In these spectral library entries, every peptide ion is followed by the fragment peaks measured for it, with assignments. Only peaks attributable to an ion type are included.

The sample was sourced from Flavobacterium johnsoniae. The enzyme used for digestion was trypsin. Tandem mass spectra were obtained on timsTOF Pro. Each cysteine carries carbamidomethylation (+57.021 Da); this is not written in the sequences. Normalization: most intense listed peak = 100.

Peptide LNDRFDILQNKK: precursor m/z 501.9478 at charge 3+
> 258.177, 6 [y2-NH3]
> 389.258, 12 [y3]
> 429.754, 6 [y7(2+)]
> 499.297, 14 [y4-H2O]
> 500.280, 53 [y4-NH3]
> 517.310, 7 [y4]
> 630.394, 48 [y5]
> 679.353, 15 [b11(2+)]
> 686.867, 7 [y11-H2O(2+)]
> 687.367, 33 [y11-NH3(2+)]
> 695.876, 58 [y11(2+)]
> 696.377, 68 [y11(2+) isotope]
> 743.482, 8 [y6]
> 744.333, 15 [b6-NH3]
> 761.356, 100 [b6]
> 874.445, 77 [b7]
> 1144.647, 7 [y9-NH3]
> 1276.706, 38 [y10]
Confidence: 0.99

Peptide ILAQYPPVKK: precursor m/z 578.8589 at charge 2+
> 363.165, 6 [int AQY]
> 426.265, 9 [b4]
> 465.774, 10 [y8(2+)]
> 471.326, 17 [y4]
> 476.252, 8 [int LAQY]
> 522.317, 21 [y9(2+)]
> 561.335, 4 [a5]
> 568.381, 100 [y5]
> 589.338, 13 [b5]
> 731.442, 65 [y6]
> 842.476, 8 [y7-NH3]
> 930.541, 38 [y8]
Confidence: 0.99